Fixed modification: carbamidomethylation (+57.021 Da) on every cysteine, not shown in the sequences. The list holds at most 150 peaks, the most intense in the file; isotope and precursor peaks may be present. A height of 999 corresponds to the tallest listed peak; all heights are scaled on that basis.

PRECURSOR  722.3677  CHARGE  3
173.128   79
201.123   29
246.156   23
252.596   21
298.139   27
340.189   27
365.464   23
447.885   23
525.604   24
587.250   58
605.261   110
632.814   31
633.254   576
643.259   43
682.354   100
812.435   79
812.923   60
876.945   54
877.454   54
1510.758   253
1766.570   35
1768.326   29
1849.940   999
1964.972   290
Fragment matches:
  246.156 y2 +AR
  632.814 y10^2
  682.354 y11^2 +V
  1510.758 y12 +F
  812.435 y13^2 +L
  876.945 y14^2 +E
  1849.940 y15 +P
  1964.972 y16 +D
  201.123 b2 +VT
  298.139 b3-H2O
  173.128 a2
  340.189 PEL internal
  877.454 y14^2 isotope
Likeliest peptide: VTDPELFVEIFRDQTEAR (90%)
Monoisotopic mass: 2164.0800 Da; Precursor error: +0.6 ppm; Matched intensity: 67%; Cleavages seen: 8 of 17; From protein: Polynucleotide 5'-hydroxyl-kinase nol-9 (nol-9, Q9U3B6); Protein's organism: Caenorhabditis elegans; Measured neutral mass: 2164.081 Da

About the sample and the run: Derived from Caenorhabditis elegans. Conditions of this sample: material: whole worm lysate, RNA bait pulldown; time: gravid adult; medium: NGM plates with E. coli HB101. The sample was digested using trypsin. Instrument for these spectra: Q Exactive. Fragments with a clear isotope pattern were recalculated as singly charged ions.